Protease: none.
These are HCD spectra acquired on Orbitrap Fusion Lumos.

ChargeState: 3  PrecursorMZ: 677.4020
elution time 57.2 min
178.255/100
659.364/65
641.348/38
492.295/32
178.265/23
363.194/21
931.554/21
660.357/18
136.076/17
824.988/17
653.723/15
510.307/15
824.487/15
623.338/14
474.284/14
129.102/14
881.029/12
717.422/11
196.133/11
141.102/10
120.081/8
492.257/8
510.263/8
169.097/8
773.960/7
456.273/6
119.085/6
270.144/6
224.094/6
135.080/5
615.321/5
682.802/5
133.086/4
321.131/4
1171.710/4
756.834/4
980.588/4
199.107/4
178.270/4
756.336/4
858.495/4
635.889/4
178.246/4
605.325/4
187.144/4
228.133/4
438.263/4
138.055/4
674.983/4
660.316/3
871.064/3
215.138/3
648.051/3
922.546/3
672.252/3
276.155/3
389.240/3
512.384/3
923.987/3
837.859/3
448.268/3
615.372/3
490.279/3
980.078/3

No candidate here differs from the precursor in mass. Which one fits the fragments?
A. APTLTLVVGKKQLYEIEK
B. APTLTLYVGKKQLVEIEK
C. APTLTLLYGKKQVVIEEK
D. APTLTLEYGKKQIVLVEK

The answer is B. In terms of matched b and y ions, the counts are 10 for A, 13 for B, 9 for C and 9 for D.

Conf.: confident
Explained peaks: 276.16 -> y2 +EK; 389.24 -> y3 +I; 858.50 -> y7; 1171.71 -> y10 +GKK; 635.89 -> y11 2+ +V; 717.42 -> y12 2+ +Y; 773.96 -> y13 2+ +L; 824.49 -> y14 2+ +T; 881.03 -> y15 2+ +L; 931.55 -> y16 2+ +T; 980.08 -> y17 2+ +P; 653.72 -> y17 3+; 169.10 -> b2 +AP; 270.14 -> b3 +T; 129.10 -> y1-H2O; 922.55 -> y16-H2O 2+; 141.10 -> a2; 136.08 -> imm Y; 824.99 -> y14 2+ iso1; 980.59 -> y17 2+ iso1